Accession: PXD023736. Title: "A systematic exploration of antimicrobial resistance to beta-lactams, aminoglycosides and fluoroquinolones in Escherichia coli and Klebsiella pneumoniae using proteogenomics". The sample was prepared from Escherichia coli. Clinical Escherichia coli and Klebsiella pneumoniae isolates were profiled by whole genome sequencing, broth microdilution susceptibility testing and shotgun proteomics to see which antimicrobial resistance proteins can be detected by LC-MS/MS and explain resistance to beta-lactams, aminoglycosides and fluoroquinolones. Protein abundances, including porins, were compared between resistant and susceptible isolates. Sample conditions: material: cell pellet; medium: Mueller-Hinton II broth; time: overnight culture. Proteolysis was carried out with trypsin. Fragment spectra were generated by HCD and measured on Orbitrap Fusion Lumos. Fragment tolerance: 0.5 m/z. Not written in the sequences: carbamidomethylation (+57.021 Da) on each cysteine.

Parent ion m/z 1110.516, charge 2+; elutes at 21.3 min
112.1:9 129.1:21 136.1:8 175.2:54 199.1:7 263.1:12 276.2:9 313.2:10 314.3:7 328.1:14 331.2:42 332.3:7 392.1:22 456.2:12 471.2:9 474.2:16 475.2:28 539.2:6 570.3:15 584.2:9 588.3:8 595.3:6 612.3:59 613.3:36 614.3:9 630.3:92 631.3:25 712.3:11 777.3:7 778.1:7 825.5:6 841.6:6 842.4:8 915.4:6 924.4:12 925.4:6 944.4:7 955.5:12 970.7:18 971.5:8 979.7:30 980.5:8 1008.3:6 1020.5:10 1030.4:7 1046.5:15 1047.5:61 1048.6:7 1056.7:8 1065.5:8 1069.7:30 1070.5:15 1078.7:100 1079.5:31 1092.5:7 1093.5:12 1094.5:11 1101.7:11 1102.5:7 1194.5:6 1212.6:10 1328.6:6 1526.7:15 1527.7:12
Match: M[+15.9949]DEFKPEDELKPDPSDRR
Match probability: 0.99
Mods: oxidation on M1
Molecular formula: C93H146N26O35S
Theoretical neutral mass: 2219.0165 Da
Matched intensity: 40%
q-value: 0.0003
Protein: Cell division protein DamX (damX, Q8X826)
Location: 1-18
Residues whose order the peaks leave open: M1-D2, P6-D8, E9-K11, P12-D13, P14-D16
Interpreted peaks:
112.1 9 none
129.1 21 none
136.1 8 none
175.2 54 y1+
199.1 7 none
263.1 12 b2+
276.2 9 none
313.2 10 y2-H2O+
314.3 7 none
328.1 14 none
331.2 42 y2+
332.3 7 none
392.1 22 b3+
456.2 12 none
471.2 9 none
474.2 16 none
475.2 28 none
539.2 6 b4+
570.3 15 none
584.2 9 none
588.3 8 none
595.3 6 none
612.3 59 y5-H2O+
613.3 36 none
614.3 9 none
630.3 92 y5+
631.3 25 y5+ isotope
712.3 11 none
777.3 7 y13++
778.1 7 none
825.5 6 y7-NH3+
841.6 6 y14++
842.4 8 y7+
915.4 6 none
924.4 12 none
925.4 6 none
944.4 7 none
955.5 12 none
970.7 18 y8+ or y16-H2O++
971.5 8 none
979.7 30 y16++
980.5 8 none
1008.3 6 b8+
1020.5 10 none
1030.4 7 none
1046.5 15 none
1047.5 61 none
1048.6 7 none
1056.7 8 none
1065.5 8 y9-H2O+
1069.7 30 none
1070.5 15 none
1078.7 100 none
1079.5 31 none
1092.5 7 none
1093.5 12 none
1094.5 11 none
1101.7 11 p-H2O++
1102.5 7 none
1194.5 6 y10-H2O+
1212.6 10 y10+
1328.6 6 none
1526.7 15 none
1527.7 12 none